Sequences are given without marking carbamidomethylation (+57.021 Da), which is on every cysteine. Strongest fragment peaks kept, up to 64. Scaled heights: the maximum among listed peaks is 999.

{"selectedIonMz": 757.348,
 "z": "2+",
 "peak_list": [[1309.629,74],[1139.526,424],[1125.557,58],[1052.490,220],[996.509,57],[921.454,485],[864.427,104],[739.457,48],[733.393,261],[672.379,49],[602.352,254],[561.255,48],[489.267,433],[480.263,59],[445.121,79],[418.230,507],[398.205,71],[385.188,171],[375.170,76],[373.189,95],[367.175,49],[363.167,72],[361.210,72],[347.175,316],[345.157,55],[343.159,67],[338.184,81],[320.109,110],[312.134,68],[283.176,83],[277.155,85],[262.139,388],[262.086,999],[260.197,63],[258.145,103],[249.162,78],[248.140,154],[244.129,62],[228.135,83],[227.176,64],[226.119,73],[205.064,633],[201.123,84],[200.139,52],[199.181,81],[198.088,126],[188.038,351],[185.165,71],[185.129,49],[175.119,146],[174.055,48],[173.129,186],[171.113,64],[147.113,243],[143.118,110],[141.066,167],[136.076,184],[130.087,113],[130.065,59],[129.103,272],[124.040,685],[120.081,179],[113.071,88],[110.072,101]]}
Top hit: GM[+15.9949]GLSMGMMLAGVDK - high
Elemental formula: C61H108N16O20S4
Monoisotopic mass: 1512.6809 Da
Intensity explained: 67%
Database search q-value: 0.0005
Neutral mass: 1512.681 Da
Stretches of unproven order: G1-M2
Annotation: 147.113 y(1), 262.139 y(2), 361.210 y(3), 418.230 y(4), 489.267 y(5), 602.352 y(6), 733.393 y(7), 864.427 y(8), 921.454 y(9), 1052.490 y(10), 1139.526 y(11), 1309.629 y(13), 205.064 b(2), 262.086 b(3), 375.170 b(4), 129.103 y(1)-H2O, 130.087 y(1)-NH3, 244.129 y(2)-H2O, 141.066 b(2)-CH4SO, 198.088 b(3)-CH4SO, 398.205 b(5)-CH4SO, 347.175 a(4), 143.118 internal GL-CO, 171.113 internal GL, 173.129 internal LS-CO, 185.129 internal LA, 201.123 internal LS, 228.135 internal AGV, 258.145 internal GLS, 320.109 internal MGM, 343.159 internal AGVD, 373.189 internal MLAG

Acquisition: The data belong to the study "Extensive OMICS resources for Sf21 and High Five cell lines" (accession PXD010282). The study covers Spodoptera frugiperda and Trichoplusia ni. Sample conditions: strain: Sf21; material: cells; extract: tryptic peptides, high pH reversed-phase prefractionated; method: MaxQuant Andromeda peak list, HCD FTMS. Enzyme used for proteolysis: trypsin. Peaks come from MaxQuant's processed lists, in which most multiply charged fragments are given as 1+.